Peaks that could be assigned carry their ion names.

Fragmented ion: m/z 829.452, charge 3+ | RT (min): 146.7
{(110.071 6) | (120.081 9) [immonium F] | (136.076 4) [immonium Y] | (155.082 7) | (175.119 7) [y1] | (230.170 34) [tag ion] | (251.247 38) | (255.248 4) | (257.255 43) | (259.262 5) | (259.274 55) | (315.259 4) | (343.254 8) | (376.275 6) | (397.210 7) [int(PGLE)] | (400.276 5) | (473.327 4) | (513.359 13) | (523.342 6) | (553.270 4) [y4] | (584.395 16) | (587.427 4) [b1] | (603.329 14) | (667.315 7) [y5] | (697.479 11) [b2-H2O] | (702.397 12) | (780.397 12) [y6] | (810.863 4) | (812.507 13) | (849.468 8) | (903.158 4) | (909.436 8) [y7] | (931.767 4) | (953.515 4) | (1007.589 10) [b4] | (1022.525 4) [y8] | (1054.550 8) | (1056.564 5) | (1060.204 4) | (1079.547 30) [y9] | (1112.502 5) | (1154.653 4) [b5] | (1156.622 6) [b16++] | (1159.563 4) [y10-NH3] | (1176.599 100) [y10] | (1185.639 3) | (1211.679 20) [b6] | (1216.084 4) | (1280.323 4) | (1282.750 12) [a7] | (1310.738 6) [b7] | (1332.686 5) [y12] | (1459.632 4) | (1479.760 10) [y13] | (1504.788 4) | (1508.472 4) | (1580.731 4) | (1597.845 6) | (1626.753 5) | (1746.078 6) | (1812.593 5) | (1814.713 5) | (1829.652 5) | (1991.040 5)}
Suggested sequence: [TMT6plex]-K[TMT6plex]QYEFGVPGLELNTNYR
How sure: 0.99
Modifications: a TMT 6/10/11-plex tag on the N-terminus and a TMT 6/10/11-plex tag on K1; Molecular formula: C108[13C]8H178N26[15N]2O32; Explained intensity: 46%; Cleavages seen: 12 of 16; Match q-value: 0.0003; Protein match: Neuronal cell adhesion molecule (MGAL_10B030558, A0A8B6CI58); Protein's organism: Mytilus galloprovincialis; Order not fixed by the main ion series: Q2-E4, T14-Y16

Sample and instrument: The sample was taken from Mytilus galloprovincialis. enzyme=trypsin. MS/MS acquired on LTQ Orbitrap Elite.